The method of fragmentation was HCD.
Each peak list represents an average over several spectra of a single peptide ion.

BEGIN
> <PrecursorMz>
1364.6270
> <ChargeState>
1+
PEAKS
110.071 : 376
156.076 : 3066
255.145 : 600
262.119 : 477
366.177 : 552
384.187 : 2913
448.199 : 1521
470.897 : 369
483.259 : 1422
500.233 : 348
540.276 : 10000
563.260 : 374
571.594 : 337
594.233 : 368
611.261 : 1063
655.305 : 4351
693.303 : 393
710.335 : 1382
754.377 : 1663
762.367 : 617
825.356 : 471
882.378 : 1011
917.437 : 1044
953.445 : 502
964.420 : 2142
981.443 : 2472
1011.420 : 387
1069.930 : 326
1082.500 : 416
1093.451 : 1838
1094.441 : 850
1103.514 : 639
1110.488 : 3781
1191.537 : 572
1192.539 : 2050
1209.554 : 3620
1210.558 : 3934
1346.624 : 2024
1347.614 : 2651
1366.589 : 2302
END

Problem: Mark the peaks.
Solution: 156.076 = y_1, 255.145 = y_2, 384.187 = y_3, 483.259 = y_4, 540.276 = y_5, 655.305 = y_6, 754.377 = y_7, 917.437 = y_8, 1103.514 = y_9, 262.119 = b_2, 448.199 = b_3, 611.261 = b_4, 710.335 = b_5, 825.356 = b_6, 882.378 = b_7, 981.443 = b_8, 1110.488 = b_9, 1209.554 = b_10, 366.177 = y_3-H2O, 693.303 = b_5-NH3, 964.420 = b_8-NH3, 1093.451 = b_9-NH3, 1191.537 = b_10-H2O, 1192.539 = b_10-NH3, 953.445 = a_8, 1082.500 = a_9, 1346.624 = precursor-H2O, 1347.614 = precursor-NH3, 563.260 = int(NWYV), 110.071 = imm(H), 1094.441 = b_9-NH3 iso1, 1210.558 = b_10 iso1

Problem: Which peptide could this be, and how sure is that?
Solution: FNWYVDGVEVH (0.99)

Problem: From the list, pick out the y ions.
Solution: y1, y2, y3, y4, y5, y6, y7, y8 and y9.

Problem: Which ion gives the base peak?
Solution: Peak at m/z 540.276, assigned y_5: the last 5 residues (GVEVH), charge 1+.